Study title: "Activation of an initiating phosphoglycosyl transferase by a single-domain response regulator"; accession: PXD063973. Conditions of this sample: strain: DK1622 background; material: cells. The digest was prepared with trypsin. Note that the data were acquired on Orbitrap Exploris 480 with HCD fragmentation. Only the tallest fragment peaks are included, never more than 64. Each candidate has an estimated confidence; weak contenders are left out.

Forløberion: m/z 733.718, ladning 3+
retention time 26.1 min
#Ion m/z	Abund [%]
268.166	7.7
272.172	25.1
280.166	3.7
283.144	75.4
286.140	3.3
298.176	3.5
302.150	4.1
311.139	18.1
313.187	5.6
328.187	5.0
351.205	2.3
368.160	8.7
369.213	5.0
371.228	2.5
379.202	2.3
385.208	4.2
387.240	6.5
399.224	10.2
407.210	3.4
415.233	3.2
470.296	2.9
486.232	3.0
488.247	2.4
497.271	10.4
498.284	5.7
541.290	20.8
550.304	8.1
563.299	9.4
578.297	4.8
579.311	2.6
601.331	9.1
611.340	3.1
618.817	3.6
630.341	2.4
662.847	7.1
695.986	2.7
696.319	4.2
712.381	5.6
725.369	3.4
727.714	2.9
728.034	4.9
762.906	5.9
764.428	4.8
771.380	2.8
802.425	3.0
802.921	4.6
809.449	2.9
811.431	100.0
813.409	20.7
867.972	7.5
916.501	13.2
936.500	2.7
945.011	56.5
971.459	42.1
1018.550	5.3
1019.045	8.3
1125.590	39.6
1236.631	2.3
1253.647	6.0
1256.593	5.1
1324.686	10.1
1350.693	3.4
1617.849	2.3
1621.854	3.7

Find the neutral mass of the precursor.
2198.132 Da, where the mass equals 3 times (m/z − 1.00728).

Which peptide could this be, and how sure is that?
{"YFGPLPTVAQPSKPDISEPR": "almost certain, 99%"}

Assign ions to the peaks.
* 268.17 = int(GPL)
* 272.17 = y2
* 280.17 = int(PTV-H2O)
* 283.14 = a2
* 298.18 = int(PTV)
* 302.15 = int(FGP)
* 311.14 = b2
* 313.19 = int(PSK)
* 368.16 = b3
* 369.21 = int(PTVA)
* 407.21 = y7++
* 415.23 = int(FGPL)
* 488.25 = y4
* 497.27 = int(PTVAQ)
* 550.30 = a5
* 563.30 = y10++
* 578.30 = b5
* 601.33 = y5
* 611.34 = y17+++
* 618.82 = y11-NH3++
* 630.34 = y18+++
* 662.85 = y12++
* 712.38 = y13++
* 727.71 = p-H2O+++
* 762.91 = y14++
* 802.43 = y15-H2O++
* 802.92 = y15-NH3++
* 811.43 = y15++
* 813.41 = y7
* 867.97 = y16++
* 916.50 = y17++
* 936.50 = y18-NH3++
* 945.01 = y18++
* 1018.55 = y19++
* 1019.05 = y19++ isotope
* 1125.59 = y10
* 1236.63 = y11-NH3
* 1253.65 = y11
* 1324.69 = y12
* 1621.85 = y15